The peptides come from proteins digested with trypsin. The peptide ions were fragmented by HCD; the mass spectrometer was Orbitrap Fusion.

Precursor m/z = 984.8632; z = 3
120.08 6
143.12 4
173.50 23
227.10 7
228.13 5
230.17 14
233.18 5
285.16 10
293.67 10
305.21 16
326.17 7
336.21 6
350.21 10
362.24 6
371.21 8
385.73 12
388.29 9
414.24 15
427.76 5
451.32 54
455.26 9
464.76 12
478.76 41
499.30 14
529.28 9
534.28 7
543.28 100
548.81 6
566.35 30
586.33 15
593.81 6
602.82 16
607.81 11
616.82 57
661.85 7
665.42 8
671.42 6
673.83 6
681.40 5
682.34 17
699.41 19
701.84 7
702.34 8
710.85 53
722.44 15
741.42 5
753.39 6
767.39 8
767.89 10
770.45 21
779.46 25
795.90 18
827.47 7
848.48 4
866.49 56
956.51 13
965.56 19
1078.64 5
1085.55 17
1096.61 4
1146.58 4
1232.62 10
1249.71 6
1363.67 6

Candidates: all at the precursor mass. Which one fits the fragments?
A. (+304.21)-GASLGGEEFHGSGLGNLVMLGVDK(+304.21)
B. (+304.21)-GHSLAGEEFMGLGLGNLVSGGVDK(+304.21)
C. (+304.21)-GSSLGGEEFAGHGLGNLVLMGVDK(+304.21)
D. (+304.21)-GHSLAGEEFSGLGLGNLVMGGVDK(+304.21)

B
Count of matched b and y ions: 6 for A, 30 for B, 5 for C and 21 for D.

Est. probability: 0.99
Marked peaks: y1 = 451.32, y2 = 566.35, y3 = 665.42, y4 = 722.44, y5 = 779.46, y6 = 866.49, y7 = 965.56, y8 = 1078.64, y10 = 1249.71, b1 = 362.24, b2 = 499.30, b3 = 586.33, b3^2 = 293.67, b4 = 699.41, b4^2 = 350.21, b5 = 770.45, b5^2 = 385.73, b6 = 827.47, b6^2 = 414.24, b7 = 956.51, b7^2 = 478.76, b8 = 1085.55, b8^2 = 543.28, b9 = 1232.62, b9^2 = 616.82, b10 = 1363.67, b10^2 = 682.34, b11^2 = 710.85, b12^2 = 767.39, b13^2 = 795.90, y6-H2O = 848.48, b4-H2O = 681.40, b8-H2O^2 = 534.28, b9-H2O^2 = 607.81, b11-H2O^2 = 701.84, a4 = 671.42, int(NL) = 228.13, int(LGN) = 285.16, F immonium = 120.08, intact tag = 305.21, b11-H2O^2 isotope = 702.34, b12^2 isotope = 767.89